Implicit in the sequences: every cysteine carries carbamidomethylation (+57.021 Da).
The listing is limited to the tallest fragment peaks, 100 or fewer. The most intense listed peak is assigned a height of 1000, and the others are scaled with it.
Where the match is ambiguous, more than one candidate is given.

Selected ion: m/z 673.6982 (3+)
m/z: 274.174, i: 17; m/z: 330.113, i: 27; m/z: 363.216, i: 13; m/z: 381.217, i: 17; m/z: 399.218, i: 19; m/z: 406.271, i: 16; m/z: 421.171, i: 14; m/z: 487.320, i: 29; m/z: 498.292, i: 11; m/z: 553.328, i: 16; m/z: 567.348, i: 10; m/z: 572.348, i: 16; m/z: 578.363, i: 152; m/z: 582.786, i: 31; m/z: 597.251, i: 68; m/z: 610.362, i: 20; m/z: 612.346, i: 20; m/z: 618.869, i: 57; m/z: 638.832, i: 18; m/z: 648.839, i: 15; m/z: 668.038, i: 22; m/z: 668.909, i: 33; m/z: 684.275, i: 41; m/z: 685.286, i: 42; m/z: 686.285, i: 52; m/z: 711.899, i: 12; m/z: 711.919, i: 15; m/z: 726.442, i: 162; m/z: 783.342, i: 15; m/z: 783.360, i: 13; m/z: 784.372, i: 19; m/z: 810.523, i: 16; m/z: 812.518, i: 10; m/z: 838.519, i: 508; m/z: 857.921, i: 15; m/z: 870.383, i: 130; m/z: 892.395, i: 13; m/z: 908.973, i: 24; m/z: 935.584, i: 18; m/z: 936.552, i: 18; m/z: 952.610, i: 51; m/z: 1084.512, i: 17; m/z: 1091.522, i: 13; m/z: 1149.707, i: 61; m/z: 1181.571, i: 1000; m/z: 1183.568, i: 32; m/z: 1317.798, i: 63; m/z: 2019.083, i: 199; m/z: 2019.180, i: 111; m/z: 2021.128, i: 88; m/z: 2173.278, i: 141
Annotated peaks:
b6^2 363.216
PK(hib)SV internal 498.292
FLPK(hib) internal 572.348
b5 578.363
y5 597.251
b10-17^2 610.362
b10^2 618.869
y11-18^2 638.832
y6 684.275
b12^2 711.919
y7 783.360
a7 810.523
b7 838.519
y8 870.383
b8 935.584
y9 1084.512
b9 1149.707
y10 1181.571
b11-18 1317.798
prec 2019.083
Call: THILLFLPK(hib)SVSDYDGK, 90%
Share of listed intensity explained: 69%
Bonds covered: 8 of 16
Source protein: Protein disulfide-isomerase (P4hb, P09103)
Organism: Mus musculus
Neutral mass: 2018.073 Da
Order taken from the database: T1-L5, D13-K17

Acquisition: The sample under study is from Mus musculus. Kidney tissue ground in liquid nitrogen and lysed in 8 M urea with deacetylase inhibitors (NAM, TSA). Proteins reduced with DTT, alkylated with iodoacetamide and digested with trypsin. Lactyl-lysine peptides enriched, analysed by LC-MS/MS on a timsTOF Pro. Sample conditions: material: kidney. The protease here was trypsin. The data come from timsTOF Pro. The peak lists were processed by MaxQuant, which moves fragments of known charge to their 1+ m/z.